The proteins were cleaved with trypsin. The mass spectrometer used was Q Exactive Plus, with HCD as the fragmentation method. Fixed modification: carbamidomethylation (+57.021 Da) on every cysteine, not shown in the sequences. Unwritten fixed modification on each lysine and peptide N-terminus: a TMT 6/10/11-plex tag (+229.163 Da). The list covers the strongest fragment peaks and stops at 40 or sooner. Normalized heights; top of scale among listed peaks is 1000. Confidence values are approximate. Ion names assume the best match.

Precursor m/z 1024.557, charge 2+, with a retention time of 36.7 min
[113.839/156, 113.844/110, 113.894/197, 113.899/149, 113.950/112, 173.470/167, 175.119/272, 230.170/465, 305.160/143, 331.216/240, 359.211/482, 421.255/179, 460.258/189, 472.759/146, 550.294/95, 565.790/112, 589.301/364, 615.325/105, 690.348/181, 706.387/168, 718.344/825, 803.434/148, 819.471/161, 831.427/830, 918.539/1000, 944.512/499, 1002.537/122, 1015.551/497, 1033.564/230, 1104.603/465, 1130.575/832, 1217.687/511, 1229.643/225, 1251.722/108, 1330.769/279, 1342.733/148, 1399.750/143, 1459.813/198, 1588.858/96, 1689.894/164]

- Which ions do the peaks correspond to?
  175.119 y1, 421.255 y3, 550.294 y4, 706.387 y6, 819.471 y7, 918.539 y8, 1033.564 y9, 1104.603 y10, 1217.687 y11, 1330.769 y12, 1459.813 y13, 1588.858 y14, 1689.894 y15, 359.211 b1, 460.258 b2, 589.301 b3, 718.344 b4, 831.427 b5, 944.512 b6, 1015.551 b7, 1130.575 b8, 1229.643 b9, 1342.733 b10, 1399.750 b11, 305.160 y2-NH3, 331.216 a1, 690.348 a4, 803.434 a5, 230.170 cleaved tag

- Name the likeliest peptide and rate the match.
  ETEEIIADVLGVEVFR
ID confidence: firm

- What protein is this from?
  Eukaryotic translation initiation factor 6 (TIF6, G0S683, Chaetomium thermophilum), residues 124 to 139.

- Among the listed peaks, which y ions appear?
  y1, y3, y4, y6, y7, y8, y9, y10, y11, y12, y13, y14 and y15.

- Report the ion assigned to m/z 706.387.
  m/z 706.387 represents y6, namely the last 6 residues (GVEVFR), charge 1+.

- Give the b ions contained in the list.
  b1, b2, b3, b4, b5, b6, b7, b8, b9, b10 and b11.